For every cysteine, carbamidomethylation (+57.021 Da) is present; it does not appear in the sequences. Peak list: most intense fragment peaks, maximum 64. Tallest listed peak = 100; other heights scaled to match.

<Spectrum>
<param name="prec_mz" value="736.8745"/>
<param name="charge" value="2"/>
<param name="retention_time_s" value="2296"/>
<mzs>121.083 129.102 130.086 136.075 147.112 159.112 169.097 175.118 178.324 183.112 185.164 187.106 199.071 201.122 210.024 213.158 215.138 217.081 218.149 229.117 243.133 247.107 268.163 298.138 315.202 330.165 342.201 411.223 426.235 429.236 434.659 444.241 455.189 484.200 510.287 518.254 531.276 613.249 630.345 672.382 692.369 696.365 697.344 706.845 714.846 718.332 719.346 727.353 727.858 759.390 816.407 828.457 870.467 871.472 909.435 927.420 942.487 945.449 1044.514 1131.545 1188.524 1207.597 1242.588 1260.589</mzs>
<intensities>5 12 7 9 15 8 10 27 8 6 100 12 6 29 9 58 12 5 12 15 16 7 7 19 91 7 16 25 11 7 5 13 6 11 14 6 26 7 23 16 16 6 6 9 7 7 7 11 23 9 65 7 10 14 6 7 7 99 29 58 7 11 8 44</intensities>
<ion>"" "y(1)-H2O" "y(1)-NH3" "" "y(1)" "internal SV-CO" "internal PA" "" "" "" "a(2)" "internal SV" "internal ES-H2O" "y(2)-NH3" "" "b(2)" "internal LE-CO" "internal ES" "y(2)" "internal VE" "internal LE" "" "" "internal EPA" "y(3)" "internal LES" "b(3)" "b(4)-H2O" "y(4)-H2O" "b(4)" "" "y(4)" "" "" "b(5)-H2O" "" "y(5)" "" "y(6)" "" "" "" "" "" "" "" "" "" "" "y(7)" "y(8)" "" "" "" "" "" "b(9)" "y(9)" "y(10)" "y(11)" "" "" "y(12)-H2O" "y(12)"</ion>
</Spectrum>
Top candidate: VLESVEGEVSEPAK
Confidence in the match: high
Monoisotopic mass: 1471.7406 Da
Precursor error: -4.2 ppm
Intensity explained: 76%
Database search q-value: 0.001
Measured neutral mass: 1471.734 Da
Peptide ends: one end was not made by the enzyme
Order not fixed by the main ion series: V1-L2

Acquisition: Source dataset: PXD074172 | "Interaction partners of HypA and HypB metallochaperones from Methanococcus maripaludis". The sample is from Methanococcus maripaludis. Experimental condition: material: Strep-Tactin affinity-purified protein complexes. Digestion enzyme: trypsin. Acquisition was done on Orbitrap Fusion Lumos.